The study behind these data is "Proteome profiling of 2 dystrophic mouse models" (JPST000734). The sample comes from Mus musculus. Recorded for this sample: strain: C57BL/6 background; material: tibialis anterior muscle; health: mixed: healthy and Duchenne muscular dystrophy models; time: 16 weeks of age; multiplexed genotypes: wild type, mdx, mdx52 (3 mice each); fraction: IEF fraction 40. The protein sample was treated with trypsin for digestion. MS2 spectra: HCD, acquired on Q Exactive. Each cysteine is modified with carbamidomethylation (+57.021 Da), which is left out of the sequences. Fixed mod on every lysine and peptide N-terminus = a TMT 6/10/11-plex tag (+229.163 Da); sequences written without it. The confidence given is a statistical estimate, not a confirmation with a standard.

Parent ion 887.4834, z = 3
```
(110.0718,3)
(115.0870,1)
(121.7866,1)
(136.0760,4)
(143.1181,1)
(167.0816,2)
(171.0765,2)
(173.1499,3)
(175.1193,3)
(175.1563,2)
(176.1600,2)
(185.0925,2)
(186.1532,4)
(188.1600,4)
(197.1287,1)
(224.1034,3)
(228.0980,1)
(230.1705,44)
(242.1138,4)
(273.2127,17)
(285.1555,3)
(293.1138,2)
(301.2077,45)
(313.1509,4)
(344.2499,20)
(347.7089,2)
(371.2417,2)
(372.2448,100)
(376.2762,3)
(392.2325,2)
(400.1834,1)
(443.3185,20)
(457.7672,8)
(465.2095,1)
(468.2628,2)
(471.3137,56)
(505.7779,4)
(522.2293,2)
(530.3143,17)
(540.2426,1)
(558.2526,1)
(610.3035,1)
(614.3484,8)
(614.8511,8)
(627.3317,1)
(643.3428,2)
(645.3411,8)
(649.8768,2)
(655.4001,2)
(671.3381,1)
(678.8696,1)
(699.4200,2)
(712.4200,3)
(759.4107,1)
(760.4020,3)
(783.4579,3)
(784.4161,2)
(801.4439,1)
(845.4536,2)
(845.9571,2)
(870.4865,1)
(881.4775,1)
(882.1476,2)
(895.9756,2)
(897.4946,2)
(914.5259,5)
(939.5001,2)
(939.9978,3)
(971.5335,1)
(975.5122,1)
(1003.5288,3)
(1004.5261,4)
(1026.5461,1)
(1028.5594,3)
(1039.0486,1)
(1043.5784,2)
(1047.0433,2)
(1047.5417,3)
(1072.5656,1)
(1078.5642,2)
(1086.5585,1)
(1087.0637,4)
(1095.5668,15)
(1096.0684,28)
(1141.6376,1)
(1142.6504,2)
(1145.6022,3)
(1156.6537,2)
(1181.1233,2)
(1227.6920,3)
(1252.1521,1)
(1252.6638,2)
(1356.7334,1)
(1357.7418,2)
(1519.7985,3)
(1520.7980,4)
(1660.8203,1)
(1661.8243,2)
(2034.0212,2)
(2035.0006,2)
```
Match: AAVPSGASTGIYEALELRDGD[Dehydrated]K
Match confidence: probable, 85%
Mods: dehydration on D21; Elemental formula: C111[13C]8H192N28[15N]2O38; Calculated mass: 2659.4223 Da; Order taken from the database: G20-D21
Annotated peaks:
136.0760 → imm. Y
167.0816 → PS-H2O internal
185.0925 → PS internal
197.1287 → VP internal
224.1034 → PSG-H2O internal
230.1705 → tag ion
242.1138 → PSG internal
273.2127 → a1
293.1138 → YE internal
301.2077 → b1
313.1509 → PSGA internal
344.2499 → a2
372.2448 → b2
376.2762 → y1
400.1834 → PSGAS internal
443.3185 → a3
457.7672 → y6²⁺
471.3137 → b3
530.3143 → y3
614.3484 → y9²⁺
614.8511 → y9²⁺ isotope
627.3317 → y4-H2O
645.3411 → y4
655.4001 → b5
678.8696 → y10²⁺
712.4200 → b6
760.4020 → y11²⁺
783.4579 → b7
784.4161 → y5-NH3
801.4439 → y5
845.4536 → y13²⁺
845.9571 → y13²⁺ isotope
870.4865 → b8
881.4775 → precursor-H2O³⁺
895.9756 → y14²⁺
897.4946 → y6-NH3
914.5259 → y6
939.5001 → y15²⁺
939.9978 → y15²⁺ isotope
971.5335 → b9
1003.5288 → y17²⁺
1026.5461 → y7-NH3
1028.5594 → b10
1043.5784 → y7
1047.0433 → y18²⁺
1047.5417 → y18²⁺ isotope
1086.5585 → y19-H2O²⁺
1087.0637 → y19-NH3²⁺
1095.5668 → y19²⁺
1096.0684 → y19²⁺ isotope
1141.6376 → b11
1142.6504 → b11 isotope
1156.6537 → y8
1227.6920 → y9
1356.7334 → y10
1357.7418 → y10 isotope
1519.7985 → y11
1520.7980 → y11 isotope